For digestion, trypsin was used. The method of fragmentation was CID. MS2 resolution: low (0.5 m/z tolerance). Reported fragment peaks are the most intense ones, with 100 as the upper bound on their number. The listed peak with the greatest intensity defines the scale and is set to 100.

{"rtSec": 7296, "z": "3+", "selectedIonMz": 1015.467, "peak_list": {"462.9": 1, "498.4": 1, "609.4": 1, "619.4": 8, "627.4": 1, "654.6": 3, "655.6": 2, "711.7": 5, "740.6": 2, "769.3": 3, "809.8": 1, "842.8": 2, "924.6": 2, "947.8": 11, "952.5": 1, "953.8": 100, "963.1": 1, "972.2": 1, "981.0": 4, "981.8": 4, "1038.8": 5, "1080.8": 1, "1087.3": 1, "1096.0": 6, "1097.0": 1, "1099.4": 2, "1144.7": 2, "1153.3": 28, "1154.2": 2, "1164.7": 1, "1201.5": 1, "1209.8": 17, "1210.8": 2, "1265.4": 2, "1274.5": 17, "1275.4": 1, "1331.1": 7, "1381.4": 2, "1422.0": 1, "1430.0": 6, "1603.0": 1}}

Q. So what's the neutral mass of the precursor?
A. Mass (neutral) 3043.379 Da, computed as (m/z − 1.00728) × 3.

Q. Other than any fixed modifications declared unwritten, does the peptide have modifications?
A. Yes, as follows: carbamidomethylation on C25, a heavy SILAC label on R26 and a heavy SILAC label on R27.

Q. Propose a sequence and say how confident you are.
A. GEPTLELNDDGGYFDLAPTDLGENC[Carbamidomethyl]R[Label:13C(6)15N(4)]R[Label:13C(6)15N(4)] (confident)

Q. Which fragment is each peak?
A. y(25)^3 953.8 | y(20)^2 1153.3 | y(21)^2 1209.8 | y(22)^2 1274.5 | y(25)-H2O^3 or y(25)-NH3^3 947.8 | y(10)^2 619.4 | y(23)^2 1331.1 | y(19)^2 1096.0 | y(25)^2 1430.0 | y(18)^2 1038.8 | y(12)^2 711.7 | y(17)^2 981.0 | y(24)^2 1381.4 | y(14)^2 842.8